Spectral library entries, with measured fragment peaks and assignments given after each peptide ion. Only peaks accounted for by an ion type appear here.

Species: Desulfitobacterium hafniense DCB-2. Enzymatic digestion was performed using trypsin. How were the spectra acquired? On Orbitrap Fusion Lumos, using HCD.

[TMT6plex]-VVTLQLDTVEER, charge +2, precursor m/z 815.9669
158.093 12 y(1)-17
173.129 6 VT-28 internal
175.119 49 y(1)
201.124 7 VT internal
229.119 5 LD internal
230.171 100 tag ion
242.151 9 LQ internal
287.136 8 y(2)-17
301.245 47 a(1)
304.163 54 y(2)
312.156 5 LDT-18 internal
329.240 67 b(1)
330.167 5 LDT internal
343.199 6 TLQ internal
357.178 6 QLD internal
400.314 9 a(2)
416.179 5 y(3)-17
428.309 35 b(2)
433.206 6 y(3)
501.362 5 a(3)
511.347 11 b(3)-18
529.357 45 b(3)
532.274 6 y(4)
614.446 5 a(4)
615.311 5 y(5)-18
624.431 8 b(4)-18
633.322 86 y(5)
642.441 30 b(4)
742.505 6 a(5)
748.350 10 y(6)
770.500 45 b(5)
861.434 11 y(7)
883.585 11 b(6)
972.466 6 y(8)-17
989.493 16 y(8)
998.612 31 b(7)
1081.649 9 b(8)-18
1099.660 11 b(8)
1102.577 17 y(9)
1203.625 38 y(10)
1302.693 51 y(11)
1327.770 5 b(10)
Est. probability: 99%

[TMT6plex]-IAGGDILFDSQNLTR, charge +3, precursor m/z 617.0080
120.081 22 imm. F
158.093 2 y(1)-17
175.120 9 y(1)
200.140 1 NL-28 internal
216.099 3 SQ internal
228.135 1 NL internal
230.171 10 tag ion
235.109 2 FD-28 internal
243.110 1 QN internal
259.141 2 y(2)-17
263.104 3 FD internal
276.168 6 y(2)
315.261 4 a(1)
330.142 2 SQN internal
343.256 9 b(1)
389.253 3 y(3)
414.294 6 b(2)
445.170 2 DSQN internal
471.315 3 b(3)
486.269 2 y(4)-17
503.296 6 y(4)
528.337 4 b(4)
614.329 2 y(5)-17
631.355 3 y(5)
643.365 100 b(5)
700.377 1 y(6)-18
701.363 1 y(6)-17
718.387 23 y(6)
728.454 5 a(6)
756.449 33 b(6)
815.404 2 y(7)-18
816.394 2 y(7)-17
833.415 21 y(7)
841.539 1 a(7)
869.534 10 b(7)
962.473 2 y(8)-18
980.484 22 y(8)
1093.568 4 y(9)
Est. probability: 99%

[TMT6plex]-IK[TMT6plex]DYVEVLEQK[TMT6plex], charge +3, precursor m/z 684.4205
229.119 4 VE internal
230.171 71 tag ion
315.261 9 a(1)
343.257 9 b(1)
376.278 38 y(1)
408.275 100 b(3)^2+
486.327 4 y(2)-18
487.310 11 y(2)-17
489.807 29 b(4)^2+
504.337 33 y(2)
539.342 32 b(5)^2+
603.863 92 b(6)^2+
615.370 8 y(3)-18
633.380 43 y(3)
653.399 27 b(7)^2+
678.749 8 parent-17^3+
709.941 8 b(8)^2+
746.464 43 y(4)
774.463 5 b(9)^2+
815.545 18 b(3)
845.533 22 y(5)
974.577 16 y(6)
978.609 7 b(4)
1073.645 4 y(7)
1077.676 12 b(5)
1206.717 19 b(6)
1236.710 9 y(8)
1277.797 5 a(7)
1305.787 11 b(7)
1418.870 4 b(8)
Est. probability: 99%

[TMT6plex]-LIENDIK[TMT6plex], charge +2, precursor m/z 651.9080
230.171 100 tag ion
315.261 21 a(1)
343.256 40 b(1)
376.277 28 y(1)
456.341 10 b(2)
489.362 23 y(2)
585.384 8 b(3)
604.389 17 y(3)
699.426 5 b(4)
718.433 5 y(4)
814.455 30 b(5)
847.476 9 y(5)
960.560 8 y(6)
Est. probability: 99%

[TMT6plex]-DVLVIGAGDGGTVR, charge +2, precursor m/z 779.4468
158.093 9 y(1)-17
173.129 4 TV-28 internal
175.119 37 y(1)
185.165 4 VL-28 internal
198.088 4 GGT-18 internal
201.124 3 TV internal
213.160 7 VL internal
216.099 4 GGT internal
230.171 33 tag ion
257.162 9 y(2)-17
274.188 4 y(2)
301.115 3 GAGD internal
345.199 79 b(1)
416.272 27 a(2)
444.268 55 b(2)
472.253 4 y(5)-17
489.280 100 y(5)
529.357 11 a(3)
557.352 77 b(3)
628.425 10 a(4)
644.302 3 y(7)-17
656.421 59 b(4)
661.328 4 y(7)
732.366 6 y(8)
769.504 19 b(5)
772.361 5 y(9)-17
789.387 26 y(9)
826.526 13 b(6)
897.564 6 b(7)
902.471 31 y(10)
1001.540 23 y(11)
1069.612 9 b(9)
1114.624 26 y(12)
1213.692 26 y(13)
Est. probability: 99%

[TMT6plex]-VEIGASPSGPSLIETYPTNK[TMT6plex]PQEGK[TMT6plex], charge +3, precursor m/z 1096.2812
157.098 8 SP-28 internal
185.093 12 SP internal
224.104 14 PSG-18 internal
230.171 93 tag ion
242.115 8 PSG internal
243.136 4 EI internal
298.177 9 PSL internal
301.245 13 a(1)
329.240 24 b(1)
337.189 6 y(4)-17^2+
376.277 6 y(1)
426.200 9 PSGPS internal
430.289 10 a(2)
433.300 29 y(2)
458.284 52 b(2)
472.311 6 NK[TMT6plex] internal
543.374 5 a(3)
562.344 11 y(3)
571.368 24 b(3)
628.391 32 b(4)
670.412 8 PTNK[TMT6plex] internal
671.429 12 a(5)
699.427 47 b(5)
728.933 20 y(9)^2+
758.464 13 a(6)
768.449 16 b(6)-18
786.459 81 b(6)
787.457 100 y(5)
952.532 6 b(8)-18
953.536 7 b(8)-18 M+1
970.545 18 b(8)
1027.567 21 b(9)
1029.585 5 y(14)-18^2+
1144.715 12 y(6)
1193.633 7 b(11)-18
1211.655 7 b(11)
1258.755 9 y(7)
1359.799 6 y(8)
1438.843 9 y(9)-18
1456.856 27 y(9)
1457.859 29 y(9) M+1
1566.865 6 b(14)
Est. probability: 99%